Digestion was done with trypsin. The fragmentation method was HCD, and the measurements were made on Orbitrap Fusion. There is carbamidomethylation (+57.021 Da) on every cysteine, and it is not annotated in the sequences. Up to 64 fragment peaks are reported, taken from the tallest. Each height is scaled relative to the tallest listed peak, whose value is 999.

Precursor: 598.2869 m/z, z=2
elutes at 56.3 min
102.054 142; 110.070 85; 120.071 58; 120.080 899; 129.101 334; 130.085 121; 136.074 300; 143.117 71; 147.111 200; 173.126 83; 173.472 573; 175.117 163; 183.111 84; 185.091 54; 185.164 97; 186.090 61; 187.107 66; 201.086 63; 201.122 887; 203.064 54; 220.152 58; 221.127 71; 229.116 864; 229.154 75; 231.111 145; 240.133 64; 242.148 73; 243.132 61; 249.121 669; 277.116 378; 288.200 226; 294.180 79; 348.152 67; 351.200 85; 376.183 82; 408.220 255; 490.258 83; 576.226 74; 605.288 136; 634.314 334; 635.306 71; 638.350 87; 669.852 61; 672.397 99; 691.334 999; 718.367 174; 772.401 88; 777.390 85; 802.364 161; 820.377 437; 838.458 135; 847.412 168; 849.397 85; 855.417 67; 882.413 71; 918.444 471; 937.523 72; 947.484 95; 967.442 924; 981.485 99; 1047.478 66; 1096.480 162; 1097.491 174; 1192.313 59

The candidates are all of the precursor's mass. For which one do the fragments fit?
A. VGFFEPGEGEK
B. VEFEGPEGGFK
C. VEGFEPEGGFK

VEFEGPEGGFK (B).

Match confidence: 0.99
Peak annotations:
ion	m/z
immonium E	102.054
immonium F	120.080
y1-H2O	129.101
y1-NH3	130.085
y1	147.111
a2	201.122
b2	229.116
int(EF-CO)	249.121
int(EF)	277.116
y2	294.180
y3	351.200
b3	376.183
y4	408.220
y6	634.314
y7	691.334
y8-H2O	802.364
y8	820.377
y9	967.442
y10	1096.480
y10 13C	1097.491